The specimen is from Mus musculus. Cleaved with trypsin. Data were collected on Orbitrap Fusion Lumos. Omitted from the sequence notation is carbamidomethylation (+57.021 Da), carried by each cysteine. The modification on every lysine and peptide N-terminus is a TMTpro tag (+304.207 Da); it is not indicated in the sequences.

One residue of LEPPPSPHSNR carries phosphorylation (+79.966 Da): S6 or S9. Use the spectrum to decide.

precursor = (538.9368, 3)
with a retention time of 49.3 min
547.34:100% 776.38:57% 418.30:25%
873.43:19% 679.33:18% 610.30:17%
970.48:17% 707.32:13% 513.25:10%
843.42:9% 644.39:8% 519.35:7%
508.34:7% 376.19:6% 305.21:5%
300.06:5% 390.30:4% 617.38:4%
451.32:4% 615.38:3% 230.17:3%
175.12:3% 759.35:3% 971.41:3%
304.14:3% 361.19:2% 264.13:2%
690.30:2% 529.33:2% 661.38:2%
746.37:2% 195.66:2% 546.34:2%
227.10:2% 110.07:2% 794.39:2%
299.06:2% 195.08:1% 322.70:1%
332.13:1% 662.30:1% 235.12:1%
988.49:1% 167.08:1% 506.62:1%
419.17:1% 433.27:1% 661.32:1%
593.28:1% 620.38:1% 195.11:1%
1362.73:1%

Compatible with y3 at 376.19, y4 at 513.25 and y5 at 610.30: S6. Not compatible: S9. Site = S6; peptide = LEPPPS(ph)PHSNR.

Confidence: 99%
Assignments:
mz,ion
110.07,immonium H
175.12,y1
195.11,internal PP
227.10,internal EP
235.12,internal PH
305.21,whole tag
376.19,y3
390.30,a1
418.30,b1
513.25,y4
519.35,a2
529.33,b2-H2O
547.34,b2
593.28,y5-NH3
610.30,y5
644.39,b3
679.33,y6-H3PO4
776.38,y7-H3PO4
873.43,y8-H3PO4
970.48,y9-H3PO4
971.41,y8